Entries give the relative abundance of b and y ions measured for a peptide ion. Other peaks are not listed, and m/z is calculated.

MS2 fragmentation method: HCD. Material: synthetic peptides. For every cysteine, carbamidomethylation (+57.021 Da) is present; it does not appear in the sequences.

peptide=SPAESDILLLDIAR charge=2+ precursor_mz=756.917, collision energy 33
<pre>
  (1328.7421,580) (y12)
  (1257.7048,520) (y11)
  (1128.6624,1000) (y10)
  (1041.6302,470) (y9)
  (926.6033,500) (y8)
  (813.5193,930) (y7)
  (713.4010,90) (y13^2)
  (700.4352,420) (y6)
  (700.3148,70) (b7)
  (587.3511,310) (y5)
  (587.2308,240) (b6)
  (474.2671,200) (y4)
  (472.2038,60) (b5)
  (385.1718,300) (b4)
  (359.2401,440) (y3)
  (256.1292,590) (b3)
  (246.1561,60) (y2)
  (185.0921,490) (b2)
  (175.1190,320) (y1)
</pre>

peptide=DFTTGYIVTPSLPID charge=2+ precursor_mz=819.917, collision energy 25
<pre>
  (1295.6519,60) (b12)
  (998.4829,210) (b9)
  (897.4352,180) (b8)
  (841.4666,50) (y8)
  (798.3668,200) (b7)
  (742.3981,440) (y7)
  (685.2828,170) (b6)
  (641.3505,530) (y6)
  (457.2657,50) (y4)
  (364.1503,30) (b3)
  (344.1816,1000) (y3)
  (247.1288,80) (y2)
  (134.0448,20) (y1)
</pre>

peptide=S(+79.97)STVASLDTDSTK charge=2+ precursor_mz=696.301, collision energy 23
<pre>
  (1137.5634,30) (y11)
  (1036.5157,220) (y10)
  (937.4473,1000) (y9)
  (866.4102,560) (y8)
  (779.3781,160) (y7)
  (666.2941,180) (y6)
  (569.2853,30) (y11^2)
  (551.2672,40) (y5)
  (526.1909,110) (b5)
  (518.7615,20) (y10^2)
  (455.1537,140) (b4)
  (450.2195,30) (y4)
  (356.0854,120) (b3)
  (335.1925,20) (y3)
  (255.0377,30) (b2)
  (248.1605,20) (y2)
  (147.1128,10) (y1)
</pre>